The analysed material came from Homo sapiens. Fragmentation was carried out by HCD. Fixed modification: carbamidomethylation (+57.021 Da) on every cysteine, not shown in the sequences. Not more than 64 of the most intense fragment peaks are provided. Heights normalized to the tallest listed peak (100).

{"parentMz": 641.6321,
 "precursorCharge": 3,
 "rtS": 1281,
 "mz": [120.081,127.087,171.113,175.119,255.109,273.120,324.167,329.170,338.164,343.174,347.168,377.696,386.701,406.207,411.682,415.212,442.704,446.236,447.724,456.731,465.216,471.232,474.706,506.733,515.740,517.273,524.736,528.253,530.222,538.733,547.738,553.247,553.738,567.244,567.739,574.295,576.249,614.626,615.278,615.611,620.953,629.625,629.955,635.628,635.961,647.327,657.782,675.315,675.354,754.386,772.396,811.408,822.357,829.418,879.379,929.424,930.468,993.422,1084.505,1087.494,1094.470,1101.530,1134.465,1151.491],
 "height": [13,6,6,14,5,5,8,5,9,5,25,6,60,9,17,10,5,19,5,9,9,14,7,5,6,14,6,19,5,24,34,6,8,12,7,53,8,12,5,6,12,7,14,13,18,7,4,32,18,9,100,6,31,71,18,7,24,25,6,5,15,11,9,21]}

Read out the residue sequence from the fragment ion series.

The precursor is at m/z 641.6321, its charge is 3+, and its neutral mass is 1921.874 Da.

The y series is read from the C-terminus and starts from water plus a proton (19.018):
y1 175.119: +156.101 = R
y3 347.168: +172.049 = perhaps D + G (order unknown)
y4 446.236: +99.068 = V
y5 517.273: +71.037 = A
y6 574.295: +57.022 = G
y8 772.396: +198.101 = perhaps P + T (order unknown)
y9 829.418: +57.022 = G
y10 930.468: +101.050 = T
y12 1101.530: +171.062 = perhaps G + N (order unknown)
From the final y ion to the full peptide (MH+): 821.35 = a stretch of undetermined residues

In the b series, reading runs from the N-terminus and begins at a proton (1.007):
b ion 343.174: +342.167 = perhaps R + W (order unknown)
b ion 471.232: +128.058 = Q
b ion 528.253: +57.021 = G
b ion 675.315: +147.062 = F
b ion 822.357: +147.042 = M(+15.99)
b ion 879.379: +57.022 = G
b ion 993.422: +114.043 = N
b ion 1094.470: +101.048 = T
b ion 1151.491: +57.021 = G

These steps get as far as {342.167}QGFM[Oxidation]GNTG{198.101}GAV{172.049}R, leaving the gaps open.

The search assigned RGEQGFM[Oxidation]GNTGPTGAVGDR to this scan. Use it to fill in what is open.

342.167 = RGE (calculated 342.165)
198.101 = PT (calculated 198.100)
172.049 = GD (calculated 172.048)
The peptide's calculated mass is 1921.870 Da.

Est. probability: 0.99
Explained peaks: 175.119: y1; 347.168: y3; 446.236: y4; 517.273: y5; 574.295: y6; 772.396: y8; 386.701: y8++; 829.418: y9; 415.212: y9++; 930.468: y10; 1101.530: y12; 343.174: b3; 471.232: b4; 528.253: b5; 675.315: b6; 338.164: b6++; 822.357: b7; 411.682: b7++; 879.379: b8; 993.422: b9; 1094.470: b10; 547.738: b10++; 1151.491: b11; 576.249: b11++; 273.120: y2-NH3; 329.170: y7-H2O++; 754.386: y8-H2O; 377.696: y8-H2O++; 811.408: y9-H2O; 406.207: y9-H2O++; 456.731: y10-H2O++; 1084.505: y12-NH3; 929.424: b9-CH4SO; 538.733: b10-H2O++; 1087.494: b11-CH4SO; 1134.465: b11-NH3; 567.244: b11-H2O++; 567.739: b11-NH3++; 647.327: a6; 635.628: parent-H2O+++; 635.961: parent-NH3+++; 171.113: int AV; 120.081: F immonium